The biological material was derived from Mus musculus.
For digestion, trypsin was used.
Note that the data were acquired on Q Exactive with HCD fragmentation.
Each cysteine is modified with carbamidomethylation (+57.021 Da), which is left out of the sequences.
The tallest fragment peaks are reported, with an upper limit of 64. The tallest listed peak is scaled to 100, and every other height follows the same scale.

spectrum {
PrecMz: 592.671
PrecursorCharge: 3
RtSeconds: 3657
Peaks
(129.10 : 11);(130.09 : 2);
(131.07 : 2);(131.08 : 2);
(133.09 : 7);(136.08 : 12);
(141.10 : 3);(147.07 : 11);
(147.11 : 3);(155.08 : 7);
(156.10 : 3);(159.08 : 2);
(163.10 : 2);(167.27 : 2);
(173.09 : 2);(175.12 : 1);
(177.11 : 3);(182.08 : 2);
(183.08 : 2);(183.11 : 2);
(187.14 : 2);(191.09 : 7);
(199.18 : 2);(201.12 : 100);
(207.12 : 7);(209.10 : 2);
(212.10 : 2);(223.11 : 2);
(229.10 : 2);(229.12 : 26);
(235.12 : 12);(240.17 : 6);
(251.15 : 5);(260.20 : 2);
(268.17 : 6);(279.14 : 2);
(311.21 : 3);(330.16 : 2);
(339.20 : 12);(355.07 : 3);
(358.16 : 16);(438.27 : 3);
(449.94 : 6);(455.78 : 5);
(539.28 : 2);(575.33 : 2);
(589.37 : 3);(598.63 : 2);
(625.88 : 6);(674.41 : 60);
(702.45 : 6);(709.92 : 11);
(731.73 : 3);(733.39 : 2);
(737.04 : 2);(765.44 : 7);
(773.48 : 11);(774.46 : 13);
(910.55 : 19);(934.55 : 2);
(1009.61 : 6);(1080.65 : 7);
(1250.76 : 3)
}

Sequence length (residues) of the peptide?
16 residues.

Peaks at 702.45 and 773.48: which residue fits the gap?
The interval measures 71.03 and matches alanine (A), residue mass 71.04.

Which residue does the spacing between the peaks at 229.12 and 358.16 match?
The two peaks differ by 129.04; this matches glutamate (E), residue mass 129.04.

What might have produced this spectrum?
DIEAPGIAVHALSK[GG]IK (0.99)

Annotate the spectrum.
m/z 129.10: y_1-H2O
m/z 130.09: y_1-NH3
m/z 147.11: y_1
m/z 155.08: int(PG)
m/z 201.12: a_2
m/z 209.10: int(HA)
m/z 229.12: b_2
m/z 260.20: y_2
m/z 268.17: int(PGI)
m/z 330.16: a_3
m/z 339.20: int(APGI)
m/z 358.16: b_3
m/z 438.27: int(PGIAV)
m/z 455.78: y_7^2
m/z 575.33: int(PGIAVH)
m/z 589.37: y_4
m/z 625.88: y_11^2
m/z 674.41: y_12^2
m/z 702.45: y_5
m/z 709.92: y_13^2
m/z 765.44: y_14-H2O^2
m/z 773.48: y_6
m/z 774.46: y_14^2
m/z 910.55: y_7
m/z 1009.61: y_8
m/z 1080.65: y_9
m/z 1250.76: y_11

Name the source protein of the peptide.
Protein strawberry notch homolog 2 (Sbno2, Q7TNB8), residues 317 to 332.

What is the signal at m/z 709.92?
The peak at m/z 709.92 is assigned to y_13^2, which represents the last 13 residues (APGIAVHALSKIK), charge 2+.

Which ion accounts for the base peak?
m/z 201.12 corresponds to a_2, i.e. the first 2 residues (DI), charge 1+, minus CO.